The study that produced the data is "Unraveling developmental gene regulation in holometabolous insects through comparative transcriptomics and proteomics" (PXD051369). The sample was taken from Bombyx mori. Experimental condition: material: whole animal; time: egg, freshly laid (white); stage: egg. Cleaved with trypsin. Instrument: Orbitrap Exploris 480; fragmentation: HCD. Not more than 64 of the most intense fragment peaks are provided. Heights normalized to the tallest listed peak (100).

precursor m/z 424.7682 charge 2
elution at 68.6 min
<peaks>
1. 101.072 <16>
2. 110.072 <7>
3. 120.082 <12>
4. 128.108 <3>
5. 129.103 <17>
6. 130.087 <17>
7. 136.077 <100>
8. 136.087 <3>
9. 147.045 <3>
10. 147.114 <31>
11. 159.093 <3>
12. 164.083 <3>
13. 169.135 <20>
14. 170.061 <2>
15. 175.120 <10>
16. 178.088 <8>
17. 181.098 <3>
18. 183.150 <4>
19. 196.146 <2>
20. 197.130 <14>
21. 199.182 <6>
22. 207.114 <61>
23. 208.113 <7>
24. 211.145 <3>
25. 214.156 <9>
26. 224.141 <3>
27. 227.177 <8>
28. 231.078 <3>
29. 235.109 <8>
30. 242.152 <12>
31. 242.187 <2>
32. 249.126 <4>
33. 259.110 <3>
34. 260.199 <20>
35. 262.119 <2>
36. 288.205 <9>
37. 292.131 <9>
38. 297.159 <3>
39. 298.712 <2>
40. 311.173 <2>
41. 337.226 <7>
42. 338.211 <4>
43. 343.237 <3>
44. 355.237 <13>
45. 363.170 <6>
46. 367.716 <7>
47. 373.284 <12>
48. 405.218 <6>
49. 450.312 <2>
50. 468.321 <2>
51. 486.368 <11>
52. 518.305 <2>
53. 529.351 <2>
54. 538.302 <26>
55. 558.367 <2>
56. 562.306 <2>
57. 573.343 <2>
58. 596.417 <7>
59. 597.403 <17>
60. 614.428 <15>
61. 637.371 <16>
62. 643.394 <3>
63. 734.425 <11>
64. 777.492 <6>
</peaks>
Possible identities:
1. AYQILIK (confident, 99%)
Calculated monoisotopic mass: 847.5167 Da; Precursor mass error: +6.0 ppm; Backbone bonds with an ion: 6 of 6; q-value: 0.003; From protein: Choline/carnitine acyltransferase domain-containing protein (A0A8R2ASD8); Residues: 344-350; Organism: Bombyx mori; Measured neutral mass: 847.522 Da; Order not shown by the fragments: none
Explained peaks:
<peaks>
1. 101.072 <16> <immonium Q>
2. 110.072 <7> <?>
3. 120.082 <12> <?>
4. 128.108 <3> <?>
5. 129.103 <17> <y1-18>
6. 130.087 <17> <y1-17>
7. 136.077 <100> <immonium Y>
8. 136.087 <3> <?>
9. 147.045 <3> <?>
10. 147.114 <31> <y1>
11. 159.093 <3> <?>
12. 164.083 <3> <?>
13. 169.135 <20> <?>
14. 170.061 <2> <?>
15. 175.120 <10> <?>
16. 178.088 <8> <?>
17. 181.098 <3> <?>
18. 183.150 <4> <?>
19. 196.146 <2> <?>
20. 197.130 <14> <?>
21. 199.182 <6> <internal-IL-28>
22. 207.114 <61> <a2>
23. 208.113 <7> <?>
24. 211.145 <3> <?>
25. 214.156 <9> <internal-QI-28>
26. 224.141 <3> <?>
27. 227.177 <8> <internal-IL>
28. 231.078 <3> <?>
29. 235.109 <8> <b2>
30. 242.152 <12> <internal-QI>
31. 242.187 <2> <y2-18>
32. 249.126 <4> <?>
33. 259.110 <3> <?>
34. 260.199 <20> <y2>
35. 262.119 <2> <?>
36. 288.205 <9> <?>
37. 292.131 <9> <internal-YQ>
38. 297.159 <3> <?>
39. 298.712 <2> <?>
40. 311.173 <2> <?>
41. 337.226 <7> <?>
42. 338.211 <4> <?>
43. 343.237 <3> <?>
44. 355.237 <13> <internal-QIL>
45. 363.170 <6> <b3>
46. 367.716 <7> <?>
47. 373.284 <12> <y3>
48. 405.218 <6> <internal-YQI>
49. 450.312 <2> <?>
50. 468.321 <2> <internal-QILI>
51. 486.368 <11> <y4>
52. 518.305 <2> <internal-YQIL>
53. 529.351 <2> <?>
54. 538.302 <26> <?>
55. 558.367 <2> <?>
56. 562.306 <2> <?>
57. 573.343 <2> <?>
58. 596.417 <7> <?>
59. 597.403 <17> <y5-17>
60. 614.428 <15> <y5>
61. 637.371 <16> <?>
62. 643.394 <3> <?>
63. 734.425 <11> <?>
64. 777.492 <6> <y6>
</peaks>